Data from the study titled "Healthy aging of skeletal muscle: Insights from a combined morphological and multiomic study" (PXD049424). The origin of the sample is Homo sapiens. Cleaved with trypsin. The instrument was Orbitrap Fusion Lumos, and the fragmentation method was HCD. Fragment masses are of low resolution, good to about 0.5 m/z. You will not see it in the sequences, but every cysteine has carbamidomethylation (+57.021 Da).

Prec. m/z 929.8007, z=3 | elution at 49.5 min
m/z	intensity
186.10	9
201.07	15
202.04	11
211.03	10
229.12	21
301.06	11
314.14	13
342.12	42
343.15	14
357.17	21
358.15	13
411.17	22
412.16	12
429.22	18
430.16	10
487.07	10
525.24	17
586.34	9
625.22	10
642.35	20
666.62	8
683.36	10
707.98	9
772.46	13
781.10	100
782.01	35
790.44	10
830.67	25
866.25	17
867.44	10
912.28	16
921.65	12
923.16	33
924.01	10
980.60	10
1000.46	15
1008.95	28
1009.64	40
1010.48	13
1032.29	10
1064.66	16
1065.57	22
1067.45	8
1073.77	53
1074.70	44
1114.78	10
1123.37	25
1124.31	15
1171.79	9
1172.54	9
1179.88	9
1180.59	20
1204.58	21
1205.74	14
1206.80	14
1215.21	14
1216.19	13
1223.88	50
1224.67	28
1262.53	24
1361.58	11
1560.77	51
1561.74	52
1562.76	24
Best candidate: (+27.99)-SLLSNVEGDNAVPMQHNNRPTQPLK - favoured; alternatively S(+27.99)LLSNVEGDNAVPMQHNNRPTQPLK - outside chance
The site of the modification is ambiguous.
Taxon: Homo sapiens; Measured neutral mass: 2786.380 Da
Ion assignments, assuming the first:
357.17: y3
586.34: y5
683.36: y6
1067.45: y9
1204.58: y10
1560.77: y13
781.10: y13^2+
830.67: y14^2+
866.25: y15^2+
923.16: y16^2+
980.60: y17^2+
1008.95: y18^2+
1073.77: y19^2+
1123.37: y20^2+
1223.88: y22^2+
229.12: b2
342.12: b3
429.22: b4
642.35: b6
1064.66: y19-H2O^2+
211.03: b2-H2O
411.17: b4-H2O
525.24: b5-H2O
625.22: b6-NH3
201.07: a2
314.14: a3
1205.74: y10 isotope
1561.74: y13 isotope